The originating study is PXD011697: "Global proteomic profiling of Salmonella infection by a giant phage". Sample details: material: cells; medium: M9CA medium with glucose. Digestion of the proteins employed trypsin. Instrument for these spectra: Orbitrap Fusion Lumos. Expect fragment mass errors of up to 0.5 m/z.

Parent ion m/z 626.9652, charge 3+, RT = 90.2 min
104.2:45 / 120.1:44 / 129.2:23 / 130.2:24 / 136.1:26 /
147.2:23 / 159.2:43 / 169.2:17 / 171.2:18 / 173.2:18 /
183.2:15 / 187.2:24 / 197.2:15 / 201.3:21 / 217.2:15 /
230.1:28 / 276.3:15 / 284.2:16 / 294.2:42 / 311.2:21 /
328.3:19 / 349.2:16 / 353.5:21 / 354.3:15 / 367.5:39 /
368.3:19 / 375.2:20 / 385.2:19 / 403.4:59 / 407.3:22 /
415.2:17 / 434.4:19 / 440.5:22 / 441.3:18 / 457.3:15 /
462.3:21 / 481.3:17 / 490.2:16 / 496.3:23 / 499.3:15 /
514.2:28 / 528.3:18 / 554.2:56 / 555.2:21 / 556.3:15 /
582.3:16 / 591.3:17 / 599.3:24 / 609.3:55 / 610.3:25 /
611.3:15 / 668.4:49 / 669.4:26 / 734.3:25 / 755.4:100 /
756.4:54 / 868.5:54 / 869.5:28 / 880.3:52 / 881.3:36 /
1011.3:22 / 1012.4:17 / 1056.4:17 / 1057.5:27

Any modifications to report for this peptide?
Reportable modification: yes; oxidation on M2.

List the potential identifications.
#1 YM[Oxidation]AGDPTAGMLSGGFLFK, 0.99

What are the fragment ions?
mz,ion
294.2,y2 +FK
407.3,y3 +L
611.3,y5 +GF
668.4,y6 +G
755.4,y7 +S
868.5,y8 +L
1056.4,y10 +GM
311.2,b2 +YM[Oxidation]
554.2,b5 +AGD
880.3,b9
1011.3,b10 +M
734.3,b7-H2O
104.2,imm. M
120.1,imm. F
136.1,imm. Y
555.2,b5 M+1
669.4,y6 M+1
756.4,y7 M+1
869.5,y8 M+1
881.3,b9 M+1
1012.4,b10 M+1

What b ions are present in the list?
b2, b5, b9 and b10.

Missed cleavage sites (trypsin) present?
It has none.

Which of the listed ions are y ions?
y2, y3, y5, y6, y7, y8 and y10.